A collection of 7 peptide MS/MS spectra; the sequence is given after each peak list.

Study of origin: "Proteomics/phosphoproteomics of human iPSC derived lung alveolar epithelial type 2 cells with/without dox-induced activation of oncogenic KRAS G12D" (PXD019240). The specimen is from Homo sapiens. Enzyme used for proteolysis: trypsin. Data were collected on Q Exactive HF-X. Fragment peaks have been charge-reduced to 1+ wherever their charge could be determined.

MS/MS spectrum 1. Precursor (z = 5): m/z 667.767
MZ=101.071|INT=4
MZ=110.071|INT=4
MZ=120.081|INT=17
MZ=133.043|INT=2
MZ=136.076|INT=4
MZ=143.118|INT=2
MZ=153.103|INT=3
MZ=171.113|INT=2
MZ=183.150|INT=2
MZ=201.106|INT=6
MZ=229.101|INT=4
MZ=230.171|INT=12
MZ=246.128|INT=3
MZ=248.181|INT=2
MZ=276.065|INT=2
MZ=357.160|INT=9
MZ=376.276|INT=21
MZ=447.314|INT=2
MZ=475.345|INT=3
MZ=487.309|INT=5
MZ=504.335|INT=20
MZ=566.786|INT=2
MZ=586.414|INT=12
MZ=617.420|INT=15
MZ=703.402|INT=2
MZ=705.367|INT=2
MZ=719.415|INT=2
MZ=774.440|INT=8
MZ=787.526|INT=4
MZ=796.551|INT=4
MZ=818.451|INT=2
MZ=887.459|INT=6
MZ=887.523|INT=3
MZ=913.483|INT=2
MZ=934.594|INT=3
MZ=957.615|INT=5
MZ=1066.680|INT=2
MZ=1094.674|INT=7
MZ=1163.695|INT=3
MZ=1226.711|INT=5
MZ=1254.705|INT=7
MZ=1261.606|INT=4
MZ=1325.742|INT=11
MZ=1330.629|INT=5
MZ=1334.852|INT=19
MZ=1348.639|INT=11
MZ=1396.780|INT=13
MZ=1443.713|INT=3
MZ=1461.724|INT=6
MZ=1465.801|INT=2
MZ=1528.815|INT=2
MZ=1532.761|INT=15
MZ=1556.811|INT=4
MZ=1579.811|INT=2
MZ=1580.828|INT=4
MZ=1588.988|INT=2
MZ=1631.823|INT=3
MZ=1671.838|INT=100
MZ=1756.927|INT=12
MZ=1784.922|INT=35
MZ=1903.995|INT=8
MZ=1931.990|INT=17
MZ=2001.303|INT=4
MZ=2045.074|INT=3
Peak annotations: 376.276: y1, 504.335: y2, 617.420: y3, 787.526: y5, 934.594: y6, 957.615: b5, 1094.674: b6, 1254.705: b7, 1325.742: b8, 1396.780: b9, 1556.811: b10, 1671.838: b11, 1784.922: b12, 1931.990: b13, 2045.074: b14, 487.309: y2-NH3, 1066.680: a6, 1226.711: a7, 1528.815: a10, 1756.927: a12, 1903.995: a13, 143.118: int. GI-CO, 171.113: int. GI, 201.106: int. PM-CO, 229.101: int. PM, 276.065: int. C(+57.02)D, 357.160: int. PMQ, 101.071: Q immonium, 110.071: H immonium, 120.081: F immonium, 133.043: C(cam) immonium, 230.171: cleaved tag
Peptide candidates: {"(+229.16)-K(+229.16)VEAAHC(+57.02)AAC(+57.02)DLFIPMQFGIIQK(+229.16)": "99%"}
Bond coverage: 15 of 22 | Source protein: A-kinase anchor protein 8-like (AKAP8L, Q9ULX6) | Location: 478-500 | Species: Homo sapiens

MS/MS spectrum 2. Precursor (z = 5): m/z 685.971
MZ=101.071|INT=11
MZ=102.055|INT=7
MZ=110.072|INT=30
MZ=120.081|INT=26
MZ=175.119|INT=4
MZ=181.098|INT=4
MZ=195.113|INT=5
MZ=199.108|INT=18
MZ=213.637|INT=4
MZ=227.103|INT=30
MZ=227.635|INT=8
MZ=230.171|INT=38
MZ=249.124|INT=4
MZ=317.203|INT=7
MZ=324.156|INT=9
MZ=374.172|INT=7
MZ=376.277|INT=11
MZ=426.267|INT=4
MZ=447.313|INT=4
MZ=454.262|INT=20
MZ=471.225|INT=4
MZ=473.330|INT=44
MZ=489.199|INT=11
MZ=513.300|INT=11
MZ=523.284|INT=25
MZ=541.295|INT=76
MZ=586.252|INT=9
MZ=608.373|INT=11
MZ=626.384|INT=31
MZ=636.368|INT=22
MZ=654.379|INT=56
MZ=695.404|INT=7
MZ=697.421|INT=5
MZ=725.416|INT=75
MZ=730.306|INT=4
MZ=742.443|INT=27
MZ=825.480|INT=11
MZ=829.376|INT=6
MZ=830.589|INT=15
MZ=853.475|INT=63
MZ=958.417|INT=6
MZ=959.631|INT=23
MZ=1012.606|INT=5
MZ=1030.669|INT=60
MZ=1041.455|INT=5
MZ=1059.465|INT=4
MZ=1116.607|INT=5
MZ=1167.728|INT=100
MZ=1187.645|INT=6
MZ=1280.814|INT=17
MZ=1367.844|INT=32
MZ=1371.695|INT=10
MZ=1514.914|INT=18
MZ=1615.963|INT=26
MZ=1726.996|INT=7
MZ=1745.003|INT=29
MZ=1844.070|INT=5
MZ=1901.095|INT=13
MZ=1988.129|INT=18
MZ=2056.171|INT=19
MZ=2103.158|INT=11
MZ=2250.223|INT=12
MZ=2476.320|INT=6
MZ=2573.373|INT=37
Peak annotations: 376.277: y1, 473.330: y2, 830.589: y3, 959.631: y4, 1030.669: y5, 1167.728: y6, 1280.814: y7, 1367.844: y8, 1514.914: y9, 1615.963: y10, 1745.003: y11, 1844.070: y12, 1901.095: y13, 1988.129: y14, 2103.158: y15, 2250.223: y16, 2476.320: y18, 2573.373: y19, 317.203: b1, 454.262: b2, 227.635: b2²⁺, 541.295: b3, 654.379: b4, 725.416: b5, 853.475: b6, 1726.996: y11-H2O, 1116.607: y16-H2O²⁺, 523.284: b3-H2O, 636.368: b4-H2O, 426.267: a2, 513.300: a3, 626.384: a4, 697.421: a5, 825.480: a6, 195.113: int. PP, 199.108: int. PE-CO, 227.103: int. PE, 249.124: int. TF, 324.156: int. PPE, 374.172: int. PEF, 471.225: int. PPEF, 489.199: int. PEFD, 586.252: int. PPEFD, 695.404: int. HAEK(+229.16), 101.071: Q immonium, 102.055: E immonium, 110.072: H immonium, 120.081: F immonium, 230.171: cleaved tag
Peptide candidates: {"(+229.16)-SHSLAQPPEFDSGVETFSIHAEK(+229.16)PK(+229.16)": "99%"}
Bond coverage: 23 of 24 | Source protein: Tight junction protein 1 (TJP1, Q07157) | Location: 1577-1601 | Species: Homo sapiens

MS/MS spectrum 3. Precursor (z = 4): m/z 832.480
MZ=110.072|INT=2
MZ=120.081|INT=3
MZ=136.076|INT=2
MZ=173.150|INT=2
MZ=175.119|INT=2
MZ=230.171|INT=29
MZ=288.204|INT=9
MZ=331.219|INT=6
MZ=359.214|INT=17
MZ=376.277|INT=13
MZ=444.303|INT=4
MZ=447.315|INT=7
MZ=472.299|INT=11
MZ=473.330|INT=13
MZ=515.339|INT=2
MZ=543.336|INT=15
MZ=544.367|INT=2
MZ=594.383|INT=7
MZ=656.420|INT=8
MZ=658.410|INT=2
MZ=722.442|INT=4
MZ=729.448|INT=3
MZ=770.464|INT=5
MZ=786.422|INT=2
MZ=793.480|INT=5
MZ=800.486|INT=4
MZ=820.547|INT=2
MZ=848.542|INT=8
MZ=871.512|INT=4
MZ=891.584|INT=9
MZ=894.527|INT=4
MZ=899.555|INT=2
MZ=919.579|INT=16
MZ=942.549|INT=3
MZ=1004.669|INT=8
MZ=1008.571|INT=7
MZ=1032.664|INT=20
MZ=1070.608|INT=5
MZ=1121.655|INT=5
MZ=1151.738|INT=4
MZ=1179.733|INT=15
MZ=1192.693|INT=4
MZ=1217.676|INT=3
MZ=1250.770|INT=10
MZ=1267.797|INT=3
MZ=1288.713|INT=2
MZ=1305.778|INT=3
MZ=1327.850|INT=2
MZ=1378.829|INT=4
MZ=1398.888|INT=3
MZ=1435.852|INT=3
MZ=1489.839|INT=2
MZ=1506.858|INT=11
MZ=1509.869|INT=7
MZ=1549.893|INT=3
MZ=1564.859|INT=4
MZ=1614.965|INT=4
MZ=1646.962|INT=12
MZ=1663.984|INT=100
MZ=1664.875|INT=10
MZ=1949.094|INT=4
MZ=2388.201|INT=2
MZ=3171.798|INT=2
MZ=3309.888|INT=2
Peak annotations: 376.277: y1, 473.330: y2, 544.367: y3, 658.410: y4, 729.448: y5, 800.486: y6, 899.555: y7, 1327.850: y9, 1398.888: y10, 1614.965: y12, 1949.094: y15, 848.542: b3, 919.579: b4, 1032.664: b5, 1179.733: b6, 1250.770: b7, 1378.829: b8, 1435.852: b9, 1549.893: b10, 820.547: a3, 891.584: a4, 1004.669: a5, 1151.738: a6, 120.081: F immonium, 136.076: Y immonium, 230.171: cleaved tag
Peptide candidates: {"(+229.16)-K(+229.16)FNALFAQGNYSEAAK(+229.16)VAANAPK(+229.16)": "99%"}
Bond coverage: 18 of 22 | Source protein: Clathrin heavy chain 1 (CLTC, Q00610) | Location: 367-389 | Species: Homo sapiens

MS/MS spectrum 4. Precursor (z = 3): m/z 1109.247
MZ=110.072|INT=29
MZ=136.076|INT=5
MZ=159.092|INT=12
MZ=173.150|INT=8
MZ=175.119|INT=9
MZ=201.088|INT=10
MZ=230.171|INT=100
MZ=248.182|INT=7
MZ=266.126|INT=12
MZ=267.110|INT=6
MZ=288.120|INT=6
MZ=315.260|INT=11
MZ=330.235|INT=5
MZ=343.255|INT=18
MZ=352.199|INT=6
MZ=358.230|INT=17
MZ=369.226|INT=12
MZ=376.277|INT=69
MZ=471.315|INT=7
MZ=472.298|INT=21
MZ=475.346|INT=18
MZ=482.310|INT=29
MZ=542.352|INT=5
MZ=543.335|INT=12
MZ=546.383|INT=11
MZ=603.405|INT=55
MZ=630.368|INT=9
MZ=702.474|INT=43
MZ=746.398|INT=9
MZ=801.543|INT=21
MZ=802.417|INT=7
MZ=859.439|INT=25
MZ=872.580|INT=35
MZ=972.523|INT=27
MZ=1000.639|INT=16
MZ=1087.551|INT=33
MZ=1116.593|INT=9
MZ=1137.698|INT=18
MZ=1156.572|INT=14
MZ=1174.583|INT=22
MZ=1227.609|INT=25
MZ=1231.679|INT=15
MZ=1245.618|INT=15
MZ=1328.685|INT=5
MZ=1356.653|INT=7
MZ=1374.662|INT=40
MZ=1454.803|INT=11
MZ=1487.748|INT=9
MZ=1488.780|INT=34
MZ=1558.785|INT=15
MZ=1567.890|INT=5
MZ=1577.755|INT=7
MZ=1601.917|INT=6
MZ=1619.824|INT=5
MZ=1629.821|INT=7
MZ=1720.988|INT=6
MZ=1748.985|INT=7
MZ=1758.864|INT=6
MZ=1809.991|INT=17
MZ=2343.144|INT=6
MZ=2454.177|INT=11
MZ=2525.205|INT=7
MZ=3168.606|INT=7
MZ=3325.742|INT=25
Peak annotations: 376.277: y1, 475.346: y2, 546.383: y3, 603.405: y4, 702.474: y5, 801.543: y6, 872.580: y7, 1000.639: y8, 1137.698: y9, 1454.803: y12, 1567.890: y13, 343.255: b1, 472.298: b2, 543.335: b3, 630.368: b4, 802.417: b6, 859.439: b7, 972.523: b8, 1087.551: b9, 1174.583: b10, 1245.618: b11, 1374.662: b12, 1487.748: b13, 1558.785: b14, 1629.821: b15, 1758.864: b16, 2454.177: b22, 2525.205: b23, 1156.572: b10-H2O, 1356.653: b12-H2O, 315.260: a1, 3325.742: p, 201.088: int. EA, 266.126: int. HQ, 267.110: int. EH, 288.120: int. EAS, 110.072: H immonium, 230.171: cleaved tag
Peptide candidates: {"(+229.16)-LEASDGGLDSAELAAELGMEHQAVVGAVK(+229.16)": "99%"}
Bond coverage: 25 of 28 | Source protein: Phenylalanine--tRNA ligase alpha subunit (FARSA, Q9Y285) | Location: 14-42 | Species: Homo sapiens

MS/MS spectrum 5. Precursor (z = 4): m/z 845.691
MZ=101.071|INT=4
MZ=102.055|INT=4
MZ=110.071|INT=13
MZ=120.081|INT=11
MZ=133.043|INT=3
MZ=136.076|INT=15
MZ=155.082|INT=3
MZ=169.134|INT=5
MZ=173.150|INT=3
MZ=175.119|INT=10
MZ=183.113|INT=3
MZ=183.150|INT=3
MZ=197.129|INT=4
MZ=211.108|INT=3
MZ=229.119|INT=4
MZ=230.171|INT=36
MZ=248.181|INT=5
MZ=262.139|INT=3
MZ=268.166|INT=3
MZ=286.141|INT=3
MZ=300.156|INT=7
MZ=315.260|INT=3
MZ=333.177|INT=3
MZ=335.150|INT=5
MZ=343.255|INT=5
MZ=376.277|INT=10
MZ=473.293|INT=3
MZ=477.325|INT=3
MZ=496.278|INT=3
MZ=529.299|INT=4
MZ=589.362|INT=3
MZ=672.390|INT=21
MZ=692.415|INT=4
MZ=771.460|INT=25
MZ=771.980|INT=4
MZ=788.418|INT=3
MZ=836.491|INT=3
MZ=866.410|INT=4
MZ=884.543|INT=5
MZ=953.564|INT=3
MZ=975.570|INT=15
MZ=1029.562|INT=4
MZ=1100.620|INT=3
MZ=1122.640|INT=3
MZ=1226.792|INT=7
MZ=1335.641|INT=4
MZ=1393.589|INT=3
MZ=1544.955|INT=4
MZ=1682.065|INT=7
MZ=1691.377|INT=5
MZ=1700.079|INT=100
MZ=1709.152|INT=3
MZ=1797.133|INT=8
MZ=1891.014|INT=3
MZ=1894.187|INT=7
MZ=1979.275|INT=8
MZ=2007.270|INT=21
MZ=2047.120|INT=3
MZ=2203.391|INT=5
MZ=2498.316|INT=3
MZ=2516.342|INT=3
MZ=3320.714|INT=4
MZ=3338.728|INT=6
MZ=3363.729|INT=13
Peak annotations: 376.277: y1, 477.325: y2, 692.415: y4, 975.570: y7, 1122.640: y8, 343.255: b1, 672.390: b5, 771.460: b6, 884.543: b7, 1100.620: b9, 953.564: b8-H2O, 315.260: a1, 286.141: int. PTS, 300.156: int. ADL, 101.071: Q immonium, 102.055: E immonium, 110.071: H immonium, 120.081: F immonium, 136.076: Y immonium, 230.171: cleaved tag
Peptide candidates: {"(+229.16)-LSGGQVLSEYTGPTSADLDHFPSVSQTK(+229.16)": "90%"}
Bond coverage: 10 of 27 | Source protein: E3 ubiquitin-protein ligase RNF169 (RNF169, Q8NCN4) | Location: 484-511 | Species: Homo sapiens

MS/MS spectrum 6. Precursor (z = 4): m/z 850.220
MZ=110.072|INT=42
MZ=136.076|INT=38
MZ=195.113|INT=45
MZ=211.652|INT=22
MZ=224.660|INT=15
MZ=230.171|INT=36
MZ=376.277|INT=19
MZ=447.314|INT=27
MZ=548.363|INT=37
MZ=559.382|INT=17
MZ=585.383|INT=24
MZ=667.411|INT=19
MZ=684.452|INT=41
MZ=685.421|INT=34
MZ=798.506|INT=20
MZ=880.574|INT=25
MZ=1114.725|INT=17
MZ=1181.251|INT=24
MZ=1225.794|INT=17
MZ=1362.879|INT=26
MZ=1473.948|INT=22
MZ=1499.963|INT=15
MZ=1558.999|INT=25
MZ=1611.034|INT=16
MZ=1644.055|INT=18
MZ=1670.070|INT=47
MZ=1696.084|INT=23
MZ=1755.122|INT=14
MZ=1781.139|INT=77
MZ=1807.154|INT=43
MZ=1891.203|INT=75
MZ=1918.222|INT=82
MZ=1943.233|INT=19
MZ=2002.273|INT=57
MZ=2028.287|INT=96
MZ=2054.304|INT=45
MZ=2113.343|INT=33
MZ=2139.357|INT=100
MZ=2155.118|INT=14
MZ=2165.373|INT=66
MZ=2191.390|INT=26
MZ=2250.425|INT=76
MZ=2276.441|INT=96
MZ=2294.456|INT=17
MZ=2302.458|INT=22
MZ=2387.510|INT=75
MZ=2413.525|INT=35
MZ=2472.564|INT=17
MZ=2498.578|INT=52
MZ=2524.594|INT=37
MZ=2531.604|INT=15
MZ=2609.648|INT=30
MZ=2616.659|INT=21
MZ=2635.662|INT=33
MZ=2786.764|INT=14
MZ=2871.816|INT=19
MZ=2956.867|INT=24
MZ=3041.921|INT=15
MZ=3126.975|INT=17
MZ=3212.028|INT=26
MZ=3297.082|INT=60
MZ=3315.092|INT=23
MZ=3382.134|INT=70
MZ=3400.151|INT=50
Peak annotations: 376.277: y1, 447.314: y2, 548.363: y3, 685.421: y4, 798.506: y5, 585.383: b3, 684.452: b4, 880.574: b6, 667.411: y4-H2O, 110.072: H immonium, 136.076: Y immonium, 230.171: cleaved tag
Peptide candidates: {"(+229.16)-LELVPVPQSAHGDFYVGDAYLVLHTAK(+229.16)": "90%"}
Bond coverage: 8 of 26 | Source protein: Scinderin (SCIN, Q9Y6U3) | Location: 27-53 | Species: Homo sapiens

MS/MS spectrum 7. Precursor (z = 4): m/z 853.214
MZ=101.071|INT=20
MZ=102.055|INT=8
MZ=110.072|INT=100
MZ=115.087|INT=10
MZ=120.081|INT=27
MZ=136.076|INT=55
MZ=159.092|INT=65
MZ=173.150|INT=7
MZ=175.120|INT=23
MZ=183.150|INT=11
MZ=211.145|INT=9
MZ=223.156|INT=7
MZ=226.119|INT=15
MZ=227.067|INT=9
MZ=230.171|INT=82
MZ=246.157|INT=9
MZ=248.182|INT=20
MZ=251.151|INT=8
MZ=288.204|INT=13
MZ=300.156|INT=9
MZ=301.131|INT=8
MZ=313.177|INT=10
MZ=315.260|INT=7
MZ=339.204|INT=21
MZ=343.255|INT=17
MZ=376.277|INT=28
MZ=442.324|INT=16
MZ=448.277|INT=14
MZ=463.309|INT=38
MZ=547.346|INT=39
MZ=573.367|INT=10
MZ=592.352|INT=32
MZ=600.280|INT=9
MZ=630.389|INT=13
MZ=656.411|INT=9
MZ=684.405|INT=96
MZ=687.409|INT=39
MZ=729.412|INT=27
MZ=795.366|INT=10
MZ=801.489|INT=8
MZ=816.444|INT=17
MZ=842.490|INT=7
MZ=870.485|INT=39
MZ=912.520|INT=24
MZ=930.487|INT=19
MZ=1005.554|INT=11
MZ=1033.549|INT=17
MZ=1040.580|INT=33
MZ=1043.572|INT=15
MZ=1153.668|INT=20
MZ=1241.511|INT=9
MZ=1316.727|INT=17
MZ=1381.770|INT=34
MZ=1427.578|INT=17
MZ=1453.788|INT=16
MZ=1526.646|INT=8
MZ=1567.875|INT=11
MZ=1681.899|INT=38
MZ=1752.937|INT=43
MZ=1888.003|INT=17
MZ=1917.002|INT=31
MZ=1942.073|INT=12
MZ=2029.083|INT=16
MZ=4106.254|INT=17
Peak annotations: 376.277: y1, 463.309: y2, 592.352: y3, 729.412: y4, 816.444: y5, 930.487: y6, 1043.572: y7, 1381.770: y10, 343.255: b1, 442.324: b2, 573.367: b3, 630.389: b4, 687.409: b5, 912.520: b7, 1040.580: b8, 1153.668: b9, 1316.727: b10, 1453.788: b11, 1681.899: b13, 1752.937: b14, 2029.083: b16, 223.156: y2-H2O²⁺, 315.260: a1, 183.150: int. IP-CO, 211.145: int. IP, 226.119: int. PQ, 251.151: int. HL, 300.156: int. LDA, 301.131: int. YH, 339.204: int. PLQ, 101.071: Q immonium, 102.055: E immonium, 110.072: H immonium, 136.076: Y immonium, 230.171: cleaved tag
Peptide candidates: {"(+229.16)-LVMGGPQQLYHLDAYIPLQINSHESK(+229.16)": "99%"}
Bond coverage: 20 of 25 | Source protein: PIH1 domain-containing protein 1 (PIH1D1, Q9NWS0) | Location: 244-269 | Species: Homo sapiens